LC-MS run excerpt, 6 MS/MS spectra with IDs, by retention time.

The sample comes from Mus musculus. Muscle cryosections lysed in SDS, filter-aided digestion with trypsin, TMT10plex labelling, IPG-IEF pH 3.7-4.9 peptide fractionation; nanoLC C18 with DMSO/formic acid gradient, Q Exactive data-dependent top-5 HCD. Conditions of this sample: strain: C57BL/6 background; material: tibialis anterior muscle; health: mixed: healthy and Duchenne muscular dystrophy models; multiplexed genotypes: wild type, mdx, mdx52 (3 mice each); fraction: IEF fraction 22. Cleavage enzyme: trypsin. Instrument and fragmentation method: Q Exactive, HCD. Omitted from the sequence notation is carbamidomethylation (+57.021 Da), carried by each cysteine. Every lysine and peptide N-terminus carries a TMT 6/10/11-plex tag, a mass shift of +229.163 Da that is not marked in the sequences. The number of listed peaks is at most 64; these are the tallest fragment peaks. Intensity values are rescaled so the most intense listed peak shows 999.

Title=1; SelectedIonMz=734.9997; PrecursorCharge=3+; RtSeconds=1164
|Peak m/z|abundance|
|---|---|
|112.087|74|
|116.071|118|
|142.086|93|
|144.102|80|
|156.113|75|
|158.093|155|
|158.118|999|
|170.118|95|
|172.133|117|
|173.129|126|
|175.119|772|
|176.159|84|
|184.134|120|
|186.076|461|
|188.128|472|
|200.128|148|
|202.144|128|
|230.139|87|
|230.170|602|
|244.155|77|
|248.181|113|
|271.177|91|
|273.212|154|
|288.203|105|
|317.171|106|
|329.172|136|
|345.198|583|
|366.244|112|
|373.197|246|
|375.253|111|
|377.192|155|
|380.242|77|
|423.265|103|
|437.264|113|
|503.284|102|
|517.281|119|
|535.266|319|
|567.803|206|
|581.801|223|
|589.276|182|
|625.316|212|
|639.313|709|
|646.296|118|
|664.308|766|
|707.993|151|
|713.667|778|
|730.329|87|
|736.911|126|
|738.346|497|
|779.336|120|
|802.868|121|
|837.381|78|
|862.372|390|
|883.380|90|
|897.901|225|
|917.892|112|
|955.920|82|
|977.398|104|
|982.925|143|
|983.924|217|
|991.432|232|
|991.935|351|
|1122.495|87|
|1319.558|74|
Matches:
#1 DGKNCEDM(+15.99)DECSIR, probability 0.99
Molecular formula: C80[13C]8H145N23[15N]2O34S3; Calculated monoisotopic mass: 2201.9757 Da; Protein: Fibrillin-1 (Fbn1, Q61554)
Identified fragments: {"imm R-NH3": 112.087, "y_1-NH3": 158.093, "y_1": 175.119, "tag ion": 230.170, "y_2-NH3": 271.177, "y_2": 288.203, "b_1": 345.198, "b_3^2": 380.242, "b_4^2": 437.264, "b_5^2": 517.281, "y_4": 535.266, "b_6^2": 581.801, "b_7^2": 639.313, "y_5-H2O": 646.296, "y_5": 664.308, "precursor-CH4SO^3": 713.667, "y_6": 779.336, "y_7-CH4SO": 862.372, "y_8-CH4SO": 977.398}

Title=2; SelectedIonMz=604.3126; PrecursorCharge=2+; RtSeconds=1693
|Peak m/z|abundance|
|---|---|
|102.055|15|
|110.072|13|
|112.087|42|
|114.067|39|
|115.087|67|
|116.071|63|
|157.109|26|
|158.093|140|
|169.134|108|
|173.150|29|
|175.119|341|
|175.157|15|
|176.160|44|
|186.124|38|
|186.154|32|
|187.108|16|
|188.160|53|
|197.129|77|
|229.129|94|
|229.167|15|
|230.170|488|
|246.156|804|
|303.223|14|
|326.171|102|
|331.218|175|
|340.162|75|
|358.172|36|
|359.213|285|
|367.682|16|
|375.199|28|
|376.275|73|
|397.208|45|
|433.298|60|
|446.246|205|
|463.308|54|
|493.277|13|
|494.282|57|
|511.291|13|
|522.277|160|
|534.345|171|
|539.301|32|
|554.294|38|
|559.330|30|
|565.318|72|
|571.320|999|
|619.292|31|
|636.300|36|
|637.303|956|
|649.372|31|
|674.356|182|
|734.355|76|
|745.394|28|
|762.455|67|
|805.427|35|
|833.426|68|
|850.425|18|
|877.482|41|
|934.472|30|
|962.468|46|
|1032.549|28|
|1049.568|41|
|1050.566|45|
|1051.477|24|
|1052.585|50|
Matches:
#1 EYDPVEAR, probability 0.99
Molecular formula: C50[13C]4H83N12[15N]O18; Calculated monoisotopic mass: 1206.6084 Da; Protein: Microtubule-associated protein RP/EB family member 2 (Mapre2, Q8R001)
Identified fragments: {"imm E": 102.055, "imm R-NH3": 112.087, "y_1-H2O": 157.109, "y_1-NH3": 158.093, "int(PV-CO)": 169.134, "y_1": 175.119, "int(PV)": 197.129, "y_2-NH3": 229.129, "tag ion": 230.170, "y_2": 246.156, "int(PVE)": 326.171, "a_1": 331.218, "y_3-NH3": 358.172, "b_1": 359.213, "y_3": 375.199, "int(PVEA)": 397.208, "a_2": 494.282, "b_2": 522.277, "y_5-NH3": 554.294, "y_5": 571.320, "b_3-H2O": 619.292, "b_3": 637.303, "b_4": 734.355, "a_5": 805.427, "b_5": 833.426, "a_6": 934.472, "b_6": 962.468}

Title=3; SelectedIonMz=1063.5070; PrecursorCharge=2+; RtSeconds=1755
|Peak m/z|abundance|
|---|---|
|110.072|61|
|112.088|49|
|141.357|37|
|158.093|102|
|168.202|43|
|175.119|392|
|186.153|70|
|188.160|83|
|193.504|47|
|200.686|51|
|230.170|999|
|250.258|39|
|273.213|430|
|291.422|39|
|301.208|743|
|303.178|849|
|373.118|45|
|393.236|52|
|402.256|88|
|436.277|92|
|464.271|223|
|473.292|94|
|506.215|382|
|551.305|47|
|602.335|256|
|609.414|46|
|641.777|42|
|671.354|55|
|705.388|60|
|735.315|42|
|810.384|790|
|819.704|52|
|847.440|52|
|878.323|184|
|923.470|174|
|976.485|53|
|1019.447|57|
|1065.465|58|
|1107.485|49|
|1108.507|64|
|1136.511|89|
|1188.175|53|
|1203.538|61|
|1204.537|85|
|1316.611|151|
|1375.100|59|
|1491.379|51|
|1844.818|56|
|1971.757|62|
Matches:
#1 AYSGSDLPSGTGSGGGGADGAR, probability 0.90
Molecular formula: C83[13C]4H137N26[15N]O35; Calculated monoisotopic mass: 2124.9875 Da; Protein: E3 ubiquitin-protein ligase ZNRF2 (Znrf2, Q71FD5)
Identified fragments: {"imm R-NH3": 112.088, "y_1-NH3": 158.093, "y_1": 175.119, "tag ion": 230.170, "a_1": 273.213, "b_1": 301.208, "y_3": 303.178, "a_2": 436.277, "b_2": 464.271, "b_3": 551.305, "b_6": 810.384, "b_7": 923.470, "y_13": 1019.447, "y_15": 1203.538, "y_15 isotope": 1204.537, "y_16": 1316.611}
Likely co-fragmented peptide: ATAESASECLPCDCNGR, charge 2, m/z 1063.96; its peaks: b_2 402.256, b_3 473.292, y_4 506.215, b_4 602.335, b_7 847.440, y_7 878.323, b_8 976.485, b_9 1136.511

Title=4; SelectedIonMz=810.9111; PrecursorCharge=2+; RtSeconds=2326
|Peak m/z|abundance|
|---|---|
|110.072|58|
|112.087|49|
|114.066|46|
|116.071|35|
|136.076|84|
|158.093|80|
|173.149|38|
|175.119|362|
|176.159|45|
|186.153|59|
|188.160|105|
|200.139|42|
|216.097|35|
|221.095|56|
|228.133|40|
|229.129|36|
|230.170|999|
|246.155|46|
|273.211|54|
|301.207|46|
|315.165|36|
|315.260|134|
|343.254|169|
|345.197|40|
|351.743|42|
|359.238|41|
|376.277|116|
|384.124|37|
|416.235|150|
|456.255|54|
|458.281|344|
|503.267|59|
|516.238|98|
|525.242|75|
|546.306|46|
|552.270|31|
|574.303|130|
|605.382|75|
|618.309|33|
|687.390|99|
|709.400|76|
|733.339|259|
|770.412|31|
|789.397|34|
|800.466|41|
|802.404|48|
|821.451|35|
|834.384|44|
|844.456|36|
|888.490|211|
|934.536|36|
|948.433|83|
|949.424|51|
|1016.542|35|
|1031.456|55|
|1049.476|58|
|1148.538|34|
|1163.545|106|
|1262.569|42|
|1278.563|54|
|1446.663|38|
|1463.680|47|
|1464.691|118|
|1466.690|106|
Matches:
#1 LDCDTNTVNLAR, probability 0.90
Molecular formula: C63[13C]4H114N19[15N]O24S; Calculated monoisotopic mass: 1619.8140 Da; Protein: E3 ubiquitin-protein ligase RNF146 (Rnf146, Q9CZW6)
Identified fragments: {"imm R-NH3": 112.087, "y_1-NH3": 158.093, "y_1": 175.119, "int(NL-CO)": 200.139, "int(TN)": 216.097, "int(NL)": 228.133, "y_2-NH3": 229.129, "tag ion": 230.170, "y_2": 246.155, "int(NTV)": 315.165, "a_1": 315.260, "b_1": 343.254, "y_3": 359.238, "y_4-NH3": 456.255, "b_2": 458.281, "b_3": 618.309, "b_4": 733.339, "y_7-NH3": 770.412, "precursor-NH3^2": 802.404, "b_5": 834.384, "y_8": 888.490, "b_6": 948.433, "b_7-H2O": 1031.456, "b_7": 1049.476, "b_8": 1148.538, "y_10": 1163.545, "b_9": 1262.569, "y_11": 1278.563}

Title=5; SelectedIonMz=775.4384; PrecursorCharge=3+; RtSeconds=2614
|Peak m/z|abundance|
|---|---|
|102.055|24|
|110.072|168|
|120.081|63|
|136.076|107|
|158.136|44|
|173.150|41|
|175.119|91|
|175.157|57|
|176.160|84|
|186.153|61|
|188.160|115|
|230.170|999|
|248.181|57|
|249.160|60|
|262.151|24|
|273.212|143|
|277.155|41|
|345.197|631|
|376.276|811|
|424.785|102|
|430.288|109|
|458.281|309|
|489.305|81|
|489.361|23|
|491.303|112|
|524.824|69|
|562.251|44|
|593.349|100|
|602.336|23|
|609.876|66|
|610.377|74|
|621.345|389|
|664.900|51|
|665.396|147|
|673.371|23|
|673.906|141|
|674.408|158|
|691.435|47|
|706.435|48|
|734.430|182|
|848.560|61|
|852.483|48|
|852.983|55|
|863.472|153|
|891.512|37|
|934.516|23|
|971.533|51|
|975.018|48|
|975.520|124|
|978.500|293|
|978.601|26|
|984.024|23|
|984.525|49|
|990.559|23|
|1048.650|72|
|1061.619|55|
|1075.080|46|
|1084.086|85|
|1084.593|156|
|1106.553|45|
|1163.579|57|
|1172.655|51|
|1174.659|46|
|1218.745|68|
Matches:
#1 DLYLEDQGLAEKDK, probability 0.99
Molecular formula: C95[13C]12H173N20[15N]3O33; Calculated monoisotopic mass: 2323.2880 Da; Protein: Microtubule-associated protein 1A (Map1a, Q9QYR6)
Identified fragments: {"imm E": 102.055, "imm Y": 136.076, "tag ion": 230.170, "int(LY-CO)": 249.160, "int(LY)": 277.155, "b_1": 345.197, "y_1": 376.276, "y_3^2": 424.785, "a_2": 430.288, "b_2": 458.281, "y_4^2": 489.305, "y_2": 491.303, "y_5^2": 524.824, "a_3": 593.349, "int(EKD)": 602.336, "y_7^2": 609.876, "y_7^2 isotope": 610.377, "b_3": 621.345, "y_8-H2O^2": 664.900, "y_8-NH3^2": 665.396, "int(AEKD)": 673.371, "y_8^2": 673.906, "y_8^2 isotope": 674.408, "a_4": 706.435, "b_4": 734.430, "y_3": 848.560, "y_11^2": 852.483, "y_11^2 isotope": 852.983, "b_5": 863.472, "b_13^2": 975.018, "b_6": 978.500, "y_13^2": 990.559, "y_5": 1048.650, "b_7": 1106.553, "b_8": 1163.579, "y_7": 1218.745}

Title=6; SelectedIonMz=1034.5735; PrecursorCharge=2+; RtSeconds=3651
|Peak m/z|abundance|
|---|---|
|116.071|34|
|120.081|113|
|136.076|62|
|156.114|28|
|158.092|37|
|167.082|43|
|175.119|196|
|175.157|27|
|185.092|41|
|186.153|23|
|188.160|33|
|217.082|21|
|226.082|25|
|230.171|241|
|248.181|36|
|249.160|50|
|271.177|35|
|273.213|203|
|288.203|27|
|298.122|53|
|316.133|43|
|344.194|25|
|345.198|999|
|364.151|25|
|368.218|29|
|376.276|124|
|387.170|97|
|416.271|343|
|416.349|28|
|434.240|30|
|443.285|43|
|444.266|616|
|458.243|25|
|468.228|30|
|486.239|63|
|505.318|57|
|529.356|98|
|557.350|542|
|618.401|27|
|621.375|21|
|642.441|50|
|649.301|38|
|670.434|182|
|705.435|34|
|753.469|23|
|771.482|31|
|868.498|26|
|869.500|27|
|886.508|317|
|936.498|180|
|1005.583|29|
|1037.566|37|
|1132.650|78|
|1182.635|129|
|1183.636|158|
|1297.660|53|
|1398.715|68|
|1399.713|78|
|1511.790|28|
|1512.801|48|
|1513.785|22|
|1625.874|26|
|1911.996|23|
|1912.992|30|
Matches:
#1 DVLLTDFVPSMAVYIR, probability 0.99
Molecular formula: C93[13C]4H155N20[15N]O26S; Calculated monoisotopic mass: 2067.1277 Da; Protein: Dehydrogenase/reductase SDR family member 7B (Dhrs7b, Q99J47)
Identified fragments: {"imm F": 120.081, "imm Y": 136.076, "y_1-NH3": 158.092, "int(PS-H2O)": 167.082, "y_1": 175.119, "int(PS)": 185.092, "int(TD)": 217.082, "tag ion": 230.171, "y_2-NH3": 271.177, "y_2": 288.203, "int(PSM-H2O)": 298.122, "int(PSM)": 316.133, "int(FVP)": 344.194, "b_1": 345.198, "int(TDF)": 364.151, "int(PSMA)": 387.170, "a_2": 416.271, "y_3-NH3": 434.240, "b_2": 444.266, "int(PSMAV)": 486.239, "a_3": 529.356, "b_3": 557.350, "y_5": 621.375, "a_4": 642.441, "int(PSMAVY)": 649.301, "b_4": 670.434, "b_5-H2O": 753.469, "b_5": 771.482, "b_6-H2O": 868.498, "b_6-H2O isotope": 869.500, "b_6": 886.508, "y_8": 936.498, "b_8": 1132.650, "y_10": 1182.635, "y_10 isotope": 1183.636, "y_11": 1297.660, "y_12": 1398.715, "y_12 isotope": 1399.713, "y_13": 1511.790, "y_13 isotope": 1512.801}